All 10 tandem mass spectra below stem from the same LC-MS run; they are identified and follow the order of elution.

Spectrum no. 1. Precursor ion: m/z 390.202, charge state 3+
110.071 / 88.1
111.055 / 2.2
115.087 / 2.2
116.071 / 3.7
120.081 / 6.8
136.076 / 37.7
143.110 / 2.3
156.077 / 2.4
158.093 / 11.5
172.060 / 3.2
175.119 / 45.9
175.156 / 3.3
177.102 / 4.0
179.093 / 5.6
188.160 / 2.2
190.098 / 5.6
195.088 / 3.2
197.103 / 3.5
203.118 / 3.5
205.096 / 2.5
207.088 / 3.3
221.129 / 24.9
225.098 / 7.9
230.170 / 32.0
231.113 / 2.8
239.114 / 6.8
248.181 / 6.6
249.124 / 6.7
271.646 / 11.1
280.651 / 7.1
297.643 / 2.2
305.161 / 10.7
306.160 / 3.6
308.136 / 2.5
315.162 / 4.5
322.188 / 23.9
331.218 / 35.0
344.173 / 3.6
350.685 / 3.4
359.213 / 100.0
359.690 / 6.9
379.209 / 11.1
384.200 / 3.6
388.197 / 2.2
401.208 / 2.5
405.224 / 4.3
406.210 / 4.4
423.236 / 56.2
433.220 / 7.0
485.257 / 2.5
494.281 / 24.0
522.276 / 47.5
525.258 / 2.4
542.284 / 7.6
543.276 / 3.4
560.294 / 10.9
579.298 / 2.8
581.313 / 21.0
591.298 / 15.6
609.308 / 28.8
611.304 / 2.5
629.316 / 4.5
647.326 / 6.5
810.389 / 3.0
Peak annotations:
* 110.071 = imm(H)
* 120.081 = imm(F)
* 136.076 = imm(Y)
* 158.093 = y1-NH3
* 175.119 = y1
* 197.103 = internal-SH-CO
* 203.118 = y3-H2O++
* 207.088 = internal-SH-H2O
* 221.129 = internal-TF-CO
* 225.098 = internal-SH
* 230.170 = whole tag
* 231.113 = internal-TF-H2O
* 239.114 = internal-HT
* 249.124 = internal-TF
* 271.646 = y4-H2O++
* 280.651 = y4++
* 305.161 = y2-NH3
* 315.162 = y5-H2O++
* 322.188 = y2
* 331.218 = a1
* 359.213 = b1
* 384.200 = parent-H2O+++
* 405.224 = y3-H2O
* 406.210 = y3-NH3
* 423.236 = y3
* 494.281 = a2
* 522.276 = b2
* 542.284 = y4-H2O
* 560.294 = y4
* 581.313 = a3
* 591.298 = b3-H2O
* 609.308 = b3
* 629.316 = y5-H2O
* 647.326 = y5
* 810.389 = y6
Peptide call: (tmt)-EYSHTFR
Posterior probability: 0.99
Cleavages seen: 6 of 6

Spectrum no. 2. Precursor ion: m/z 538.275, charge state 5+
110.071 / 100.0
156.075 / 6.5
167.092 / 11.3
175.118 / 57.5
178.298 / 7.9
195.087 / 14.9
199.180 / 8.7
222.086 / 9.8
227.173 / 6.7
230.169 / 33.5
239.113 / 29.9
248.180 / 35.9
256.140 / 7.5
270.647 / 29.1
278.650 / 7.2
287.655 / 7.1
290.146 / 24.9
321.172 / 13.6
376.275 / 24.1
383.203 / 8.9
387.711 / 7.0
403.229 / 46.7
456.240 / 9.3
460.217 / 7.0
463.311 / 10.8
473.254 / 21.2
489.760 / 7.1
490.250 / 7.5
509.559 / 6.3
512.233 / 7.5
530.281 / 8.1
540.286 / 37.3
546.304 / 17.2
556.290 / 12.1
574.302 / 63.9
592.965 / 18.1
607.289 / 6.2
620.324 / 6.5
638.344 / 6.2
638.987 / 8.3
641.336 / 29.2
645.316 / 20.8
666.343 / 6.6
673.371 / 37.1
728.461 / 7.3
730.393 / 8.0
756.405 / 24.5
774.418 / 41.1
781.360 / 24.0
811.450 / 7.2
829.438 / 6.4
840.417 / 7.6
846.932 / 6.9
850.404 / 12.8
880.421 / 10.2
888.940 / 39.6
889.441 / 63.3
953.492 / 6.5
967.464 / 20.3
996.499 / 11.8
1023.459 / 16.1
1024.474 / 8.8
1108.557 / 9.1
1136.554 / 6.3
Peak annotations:
* 110.071 = imm(H)
* 175.118 = y1
* 230.169 = whole tag
* 239.113 = internal-TH
* 270.647 = y4++
* 290.146 = y2
* 321.172 = y5++
* 383.203 = internal-PER
* 403.229 = y3
* 456.240 = b6++
* 473.254 = b2
* 489.760 = y9-H2O++
* 490.250 = y9-NH3++
* 540.286 = y4
* 546.304 = a3
* 556.290 = b3-H2O
* 574.302 = b3
* 592.965 = y15+++
* 641.336 = y5
* 645.316 = b15+++
* 673.371 = b4
* 756.405 = b5-H2O
* 774.418 = b5
* 781.360 = internal-PERPWD
* 840.417 = y14++
* 880.421 = y15-NH3++
* 888.940 = y15++
* 889.441 = y15++ isotope
* 967.464 = b15++
Peptide call: (tmt)-ENTVTHPERPWDQGGITHLDR
Posterior probability: 0.99
Cleavages seen: 12 of 20

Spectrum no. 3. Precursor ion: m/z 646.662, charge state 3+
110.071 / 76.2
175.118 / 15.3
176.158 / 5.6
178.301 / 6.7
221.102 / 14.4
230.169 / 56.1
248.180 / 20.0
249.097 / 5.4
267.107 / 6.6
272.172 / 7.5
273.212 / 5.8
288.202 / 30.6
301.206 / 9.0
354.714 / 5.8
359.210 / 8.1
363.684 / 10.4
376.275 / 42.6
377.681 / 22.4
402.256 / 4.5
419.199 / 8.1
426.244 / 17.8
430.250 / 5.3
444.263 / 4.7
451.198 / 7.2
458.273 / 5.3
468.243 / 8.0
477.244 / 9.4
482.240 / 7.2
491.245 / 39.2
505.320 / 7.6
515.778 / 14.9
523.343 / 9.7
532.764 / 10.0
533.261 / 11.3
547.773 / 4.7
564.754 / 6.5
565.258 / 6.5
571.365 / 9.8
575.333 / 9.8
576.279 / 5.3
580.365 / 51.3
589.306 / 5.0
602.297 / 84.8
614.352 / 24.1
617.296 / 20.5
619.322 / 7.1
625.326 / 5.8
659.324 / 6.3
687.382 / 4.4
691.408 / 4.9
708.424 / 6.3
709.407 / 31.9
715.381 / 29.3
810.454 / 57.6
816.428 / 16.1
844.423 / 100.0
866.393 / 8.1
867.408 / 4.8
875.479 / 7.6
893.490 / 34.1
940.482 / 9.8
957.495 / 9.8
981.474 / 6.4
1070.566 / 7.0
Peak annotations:
* 110.071 = imm(H)
* 230.169 = whole tag
* 249.097 = internal-EH-H2O
* 267.107 = internal-EH
* 273.212 = a1
* 301.206 = b1
* 376.275 = y1
* 402.256 = a2
* 430.250 = b2
* 482.240 = b7-H2O++
* 491.245 = b7++
* 515.778 = y7-CH4SO++
* 523.343 = y2
* 547.773 = y7++
* 580.365 = y3
* 602.297 = b4
* 625.326 = parent-CH4SO+++
* 687.382 = a5
* 709.407 = y4
* 715.381 = b5
* 810.454 = y5
* 816.428 = a6
* 844.423 = b6
* 893.490 = y6-CH4SO
* 957.495 = y6
* 981.474 = b7
Peptide call: (tmt)-AEGDIEHM(ox)TEGFK(tmt)
Posterior probability: 0.99
Cleavages seen: 11 of 12

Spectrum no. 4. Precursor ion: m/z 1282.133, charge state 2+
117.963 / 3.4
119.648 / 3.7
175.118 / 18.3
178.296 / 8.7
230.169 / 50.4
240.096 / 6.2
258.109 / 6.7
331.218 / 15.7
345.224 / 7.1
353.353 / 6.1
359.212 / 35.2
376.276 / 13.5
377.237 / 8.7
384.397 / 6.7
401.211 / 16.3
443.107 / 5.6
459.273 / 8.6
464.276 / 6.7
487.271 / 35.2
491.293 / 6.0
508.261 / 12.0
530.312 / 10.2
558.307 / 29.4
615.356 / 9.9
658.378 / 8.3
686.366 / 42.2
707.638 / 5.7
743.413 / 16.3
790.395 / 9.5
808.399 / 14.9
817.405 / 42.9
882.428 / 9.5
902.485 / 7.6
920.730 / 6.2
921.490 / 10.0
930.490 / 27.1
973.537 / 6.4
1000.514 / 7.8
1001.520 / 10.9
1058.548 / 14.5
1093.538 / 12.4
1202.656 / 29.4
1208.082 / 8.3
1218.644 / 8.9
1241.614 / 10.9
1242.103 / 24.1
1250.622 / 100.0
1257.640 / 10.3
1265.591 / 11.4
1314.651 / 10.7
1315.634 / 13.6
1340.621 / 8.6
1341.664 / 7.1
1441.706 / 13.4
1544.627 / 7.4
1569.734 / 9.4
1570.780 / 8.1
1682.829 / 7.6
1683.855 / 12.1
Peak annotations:
* 175.118 = y1
* 230.169 = whole tag
* 331.218 = a1
* 345.224 = y3
* 359.212 = b1
* 459.273 = a2
* 487.271 = b2
* 530.312 = a3
* 558.307 = b3
* 615.356 = y6
* 686.366 = b4
* 743.413 = y7
* 817.405 = b5
* 930.490 = b6
* 1000.514 = y9
* 1058.548 = b7
* 1441.706 = y13-CH4SO
Peptide call: (tmt)-EQAQMLQTM(ox)QEQEQAAQGLR
Posterior probability: 0.90
Cleavages seen: 12 of 19

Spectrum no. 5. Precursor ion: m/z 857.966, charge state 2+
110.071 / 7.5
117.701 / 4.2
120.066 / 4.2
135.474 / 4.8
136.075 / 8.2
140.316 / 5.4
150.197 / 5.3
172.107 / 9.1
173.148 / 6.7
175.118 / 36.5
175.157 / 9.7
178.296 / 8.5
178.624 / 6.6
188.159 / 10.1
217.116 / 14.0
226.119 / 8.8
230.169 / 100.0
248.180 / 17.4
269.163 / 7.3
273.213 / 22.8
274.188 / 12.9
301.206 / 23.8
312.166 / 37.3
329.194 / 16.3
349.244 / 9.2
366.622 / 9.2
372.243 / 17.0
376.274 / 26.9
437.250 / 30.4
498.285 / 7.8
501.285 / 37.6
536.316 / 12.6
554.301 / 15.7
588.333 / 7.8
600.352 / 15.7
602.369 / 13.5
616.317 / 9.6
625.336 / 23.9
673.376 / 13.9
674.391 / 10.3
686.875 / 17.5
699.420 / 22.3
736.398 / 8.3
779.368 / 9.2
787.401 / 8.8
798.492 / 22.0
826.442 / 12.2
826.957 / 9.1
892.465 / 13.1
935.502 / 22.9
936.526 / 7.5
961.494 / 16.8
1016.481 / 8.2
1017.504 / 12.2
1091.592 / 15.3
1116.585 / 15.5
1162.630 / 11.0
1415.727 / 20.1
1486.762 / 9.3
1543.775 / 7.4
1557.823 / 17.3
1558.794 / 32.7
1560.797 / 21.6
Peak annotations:
* 136.075 = imm(Y)
* 175.118 = y1
* 230.169 = whole tag
* 273.213 = a1
* 301.206 = b1
* 312.166 = y3-NH3
* 329.194 = y3
* 372.243 = b2
* 501.285 = b3
* 554.301 = y5
* 600.352 = b4
* 625.336 = y6
* 699.420 = b5
* 798.492 = b6
Peptide call: (tmt)-AAEVVVYEAPQPGR
Posterior probability: 0.99
Cleavages seen: 10 of 13

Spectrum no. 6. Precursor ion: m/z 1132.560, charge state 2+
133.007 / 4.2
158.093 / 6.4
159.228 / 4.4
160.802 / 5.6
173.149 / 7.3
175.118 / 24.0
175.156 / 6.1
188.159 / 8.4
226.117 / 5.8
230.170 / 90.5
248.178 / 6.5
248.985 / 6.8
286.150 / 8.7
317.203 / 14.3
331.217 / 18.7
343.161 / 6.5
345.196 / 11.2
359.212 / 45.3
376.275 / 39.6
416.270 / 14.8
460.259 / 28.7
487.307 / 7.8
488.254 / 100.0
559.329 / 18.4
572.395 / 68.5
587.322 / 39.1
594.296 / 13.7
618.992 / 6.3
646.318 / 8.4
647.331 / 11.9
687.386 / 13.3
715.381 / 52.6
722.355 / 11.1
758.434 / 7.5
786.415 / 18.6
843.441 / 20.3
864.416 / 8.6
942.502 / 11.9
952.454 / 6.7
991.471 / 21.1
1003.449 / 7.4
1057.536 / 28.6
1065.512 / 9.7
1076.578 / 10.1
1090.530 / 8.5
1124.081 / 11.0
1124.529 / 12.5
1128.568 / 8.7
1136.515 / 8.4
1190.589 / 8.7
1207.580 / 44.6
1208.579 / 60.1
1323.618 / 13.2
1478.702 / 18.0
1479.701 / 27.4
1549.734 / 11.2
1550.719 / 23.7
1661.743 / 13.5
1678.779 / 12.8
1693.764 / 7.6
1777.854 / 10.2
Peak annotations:
* 158.093 = y1-NH3
* 175.118 = y1
* 230.170 = whole tag
* 286.150 = y2-NH3
* 331.217 = a1
* 343.161 = internal-AGVD
* 359.212 = b1
* 460.259 = a2
* 488.254 = b2
* 559.329 = a3
* 587.322 = b3
* 594.296 = y4
* 687.386 = a4
* 715.381 = b4
* 722.355 = y5
* 786.415 = b5
* 843.441 = b6
* 942.502 = b7
* 1057.536 = b8
* 1065.512 = y9
* 1128.568 = b9
* 1207.580 = y11
* 1208.579 = y11 isotope
* 1478.702 = y14
* 1479.701 = y14 isotope
* 1549.734 = y15
Peptide call: (tmt)-EEVQAGVDAANSAAQQYQR
Posterior probability: 0.99
Cleavages seen: 13 of 18

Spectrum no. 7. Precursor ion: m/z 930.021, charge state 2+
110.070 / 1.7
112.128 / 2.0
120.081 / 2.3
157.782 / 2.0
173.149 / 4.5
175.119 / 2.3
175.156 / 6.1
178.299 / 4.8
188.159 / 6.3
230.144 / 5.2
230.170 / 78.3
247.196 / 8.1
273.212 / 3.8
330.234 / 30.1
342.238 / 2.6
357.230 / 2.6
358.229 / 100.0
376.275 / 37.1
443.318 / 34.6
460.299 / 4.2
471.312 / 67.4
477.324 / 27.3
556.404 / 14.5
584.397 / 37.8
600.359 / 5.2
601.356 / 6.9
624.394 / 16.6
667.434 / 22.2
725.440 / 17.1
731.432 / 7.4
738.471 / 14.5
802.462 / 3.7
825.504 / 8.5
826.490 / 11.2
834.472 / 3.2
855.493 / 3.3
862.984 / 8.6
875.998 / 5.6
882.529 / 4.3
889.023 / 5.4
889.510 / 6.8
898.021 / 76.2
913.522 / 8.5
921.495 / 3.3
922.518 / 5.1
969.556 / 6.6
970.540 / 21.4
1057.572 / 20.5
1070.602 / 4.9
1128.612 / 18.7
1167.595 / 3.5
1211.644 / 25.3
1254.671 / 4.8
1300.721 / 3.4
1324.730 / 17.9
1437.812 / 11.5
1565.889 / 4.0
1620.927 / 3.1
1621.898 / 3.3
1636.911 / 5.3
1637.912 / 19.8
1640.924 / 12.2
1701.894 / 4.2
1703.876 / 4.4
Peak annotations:
* 120.081 = imm(F)
* 230.170 = whole tag
* 330.234 = a1
* 358.229 = b1
* 376.275 = y1
* 443.318 = a2
* 460.299 = y2-NH3
* 471.312 = b2
* 477.324 = y2
* 556.404 = a3
* 584.397 = b3
* 624.394 = y3
* 667.434 = b4-CH4SO
* 725.440 = y4
* 731.432 = b4
* 738.471 = b5-CH4SO
* 802.462 = b5
* 825.504 = b6-CH4SO
* 826.490 = y5
* 882.529 = b7-CH4SO
* 889.510 = b6
* 898.021 = parent-CH4SO++
* 913.522 = y6
* 969.556 = b8-CH4SO
* 970.540 = y7
* 1057.572 = y8
* 1070.602 = b9-CH4SO
* 1128.612 = y9
* 1211.644 = y10-CH4SO
* 1324.730 = y11-CH4SO
* 1437.812 = y12-CH4SO
Peptide call: (tmt)-QILM(ox)ASGSTTFTK(tmt)
Posterior probability: 0.99
Cleavages seen: 12 of 12

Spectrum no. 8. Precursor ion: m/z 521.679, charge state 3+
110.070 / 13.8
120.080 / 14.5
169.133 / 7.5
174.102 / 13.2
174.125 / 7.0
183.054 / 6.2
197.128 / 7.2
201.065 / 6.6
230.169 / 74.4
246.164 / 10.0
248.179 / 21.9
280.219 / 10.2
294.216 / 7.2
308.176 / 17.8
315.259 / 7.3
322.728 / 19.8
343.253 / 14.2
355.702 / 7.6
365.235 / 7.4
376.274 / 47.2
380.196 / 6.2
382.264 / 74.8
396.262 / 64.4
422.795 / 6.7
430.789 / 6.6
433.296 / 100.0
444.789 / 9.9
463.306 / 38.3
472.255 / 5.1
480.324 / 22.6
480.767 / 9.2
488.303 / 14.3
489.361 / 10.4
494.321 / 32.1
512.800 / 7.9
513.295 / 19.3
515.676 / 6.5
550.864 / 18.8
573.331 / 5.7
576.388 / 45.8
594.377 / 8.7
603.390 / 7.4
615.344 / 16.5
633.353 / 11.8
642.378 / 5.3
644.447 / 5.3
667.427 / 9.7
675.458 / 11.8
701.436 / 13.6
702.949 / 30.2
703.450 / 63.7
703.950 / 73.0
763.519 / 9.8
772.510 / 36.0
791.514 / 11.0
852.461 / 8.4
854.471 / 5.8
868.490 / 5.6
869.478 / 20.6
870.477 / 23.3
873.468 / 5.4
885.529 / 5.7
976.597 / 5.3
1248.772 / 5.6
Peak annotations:
* 120.080 = imm(F)
* 230.169 = whole tag
* 294.216 = b1++
* 322.728 = b2++
* 376.274 = y1
* 396.262 = b3++
* 444.789 = b4++
* 463.306 = y2
* 494.321 = b5++
* 515.676 = parent-H2O+++
* 550.864 = b6++
* 576.388 = y3
* 594.377 = b7++
* 644.447 = b2
* 675.458 = y4
* 763.519 = a3
* 772.510 = y5
* 791.514 = b3
* 976.597 = y7
Peptide call: (tmt)-K(tmt)GFPVLSK(tmt)
Posterior probability: 0.99
Cleavages seen: 7 of 7

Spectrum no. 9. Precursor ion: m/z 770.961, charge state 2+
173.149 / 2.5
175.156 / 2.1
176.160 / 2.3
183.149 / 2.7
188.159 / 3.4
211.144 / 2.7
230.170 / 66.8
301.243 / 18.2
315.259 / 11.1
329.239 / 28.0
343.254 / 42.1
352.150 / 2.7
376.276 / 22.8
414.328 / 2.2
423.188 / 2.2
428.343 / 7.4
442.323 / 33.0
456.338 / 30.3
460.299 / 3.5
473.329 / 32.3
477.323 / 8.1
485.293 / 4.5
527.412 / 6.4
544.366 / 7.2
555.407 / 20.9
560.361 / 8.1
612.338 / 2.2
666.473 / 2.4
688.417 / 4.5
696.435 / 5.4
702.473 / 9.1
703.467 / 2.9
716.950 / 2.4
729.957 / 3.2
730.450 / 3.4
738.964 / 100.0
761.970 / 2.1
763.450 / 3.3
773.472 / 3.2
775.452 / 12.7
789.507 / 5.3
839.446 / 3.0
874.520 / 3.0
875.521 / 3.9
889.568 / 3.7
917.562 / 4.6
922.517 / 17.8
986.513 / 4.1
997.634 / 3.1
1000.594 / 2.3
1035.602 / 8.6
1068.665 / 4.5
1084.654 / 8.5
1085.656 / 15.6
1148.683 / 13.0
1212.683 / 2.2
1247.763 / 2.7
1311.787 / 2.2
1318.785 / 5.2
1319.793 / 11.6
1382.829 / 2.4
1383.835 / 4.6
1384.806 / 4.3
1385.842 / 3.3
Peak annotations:
* 230.170 = whole tag
* 301.243 = a1
* 329.239 = b1
* 376.276 = y1
* 414.328 = a2
* 442.323 = b2
* 460.299 = y2-NH3
* 477.323 = y2
* 527.412 = a3
* 555.407 = b3
* 560.361 = y3-CH4SO
* 688.417 = y4-CH4SO
* 702.473 = b4
* 738.964 = parent-CH4SO++
* 775.452 = y5-CH4SO
* 789.507 = b5
* 839.446 = y5
* 889.568 = a6
* 917.562 = b6
* 922.517 = y6-CH4SO
* 986.513 = y6
* 1035.602 = y7-CH4SO
* 1148.683 = y8-CH4SO
* 1212.683 = y8
Peptide call: (tmt)-VLIFSQM(ox)TK(tmt)
Posterior probability: 0.99
Cleavages seen: 8 of 8
Likely co-fragmented peptide: (tmt)-LIPLTTQAPK(tmt) (2+, m/z 770.50): b2 456.338, y2 473.329, y3 544.366, b4 666.473, y5 773.472, y6 874.520, y8 1084.654

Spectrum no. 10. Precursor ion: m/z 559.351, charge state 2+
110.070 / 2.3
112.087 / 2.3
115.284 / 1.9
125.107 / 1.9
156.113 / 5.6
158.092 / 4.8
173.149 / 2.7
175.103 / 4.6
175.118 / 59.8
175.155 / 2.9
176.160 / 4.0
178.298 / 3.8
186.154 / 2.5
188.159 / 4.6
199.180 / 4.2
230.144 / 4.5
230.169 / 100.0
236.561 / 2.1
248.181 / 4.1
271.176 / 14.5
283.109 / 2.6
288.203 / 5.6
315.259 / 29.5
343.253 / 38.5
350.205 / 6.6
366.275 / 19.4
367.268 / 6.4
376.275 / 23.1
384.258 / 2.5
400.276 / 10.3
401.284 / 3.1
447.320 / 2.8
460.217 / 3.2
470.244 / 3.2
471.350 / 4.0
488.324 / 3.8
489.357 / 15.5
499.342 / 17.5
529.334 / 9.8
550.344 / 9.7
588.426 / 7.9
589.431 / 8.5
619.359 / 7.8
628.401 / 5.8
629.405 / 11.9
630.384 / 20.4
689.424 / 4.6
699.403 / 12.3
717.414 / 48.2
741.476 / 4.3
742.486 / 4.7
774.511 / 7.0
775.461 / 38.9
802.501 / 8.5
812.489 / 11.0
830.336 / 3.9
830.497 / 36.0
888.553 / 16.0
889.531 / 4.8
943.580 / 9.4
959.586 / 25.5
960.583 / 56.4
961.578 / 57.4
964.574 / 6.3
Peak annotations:
* 112.087 = imm(R-NH3)
* 158.092 = y1-NH3
* 175.118 = y1
* 230.169 = whole tag
* 271.176 = y2-NH3
* 288.203 = y2
* 315.259 = a1
* 343.253 = b1
* 384.258 = y3-NH3
* 400.276 = b2
* 401.284 = y3
* 471.350 = a3
* 499.342 = b3
* 550.344 = parent-H2O++
* 619.359 = y5
* 630.384 = b4
* 689.424 = a5
* 699.403 = b5-H2O
* 717.414 = b5
* 802.501 = a6
* 812.489 = b6-H2O
* 830.497 = b6
* 943.580 = b7
Peptide call: (tmt)-IGVMSLIR
Posterior probability: 0.99
Cleavages seen: 7 of 7

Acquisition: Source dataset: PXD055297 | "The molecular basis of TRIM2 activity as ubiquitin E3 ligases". Organisms in this study: Homo sapiens and Mus musculus. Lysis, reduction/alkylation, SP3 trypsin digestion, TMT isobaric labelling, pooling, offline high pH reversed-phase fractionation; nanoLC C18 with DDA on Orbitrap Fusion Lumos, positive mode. Sample details: method: TMT isobaric labelling, high pH reversed-phase fractionation, nanoLC-MS/MS DDA; fraction: fraction 7. The protease used was trypsin. Fragmented by HCD.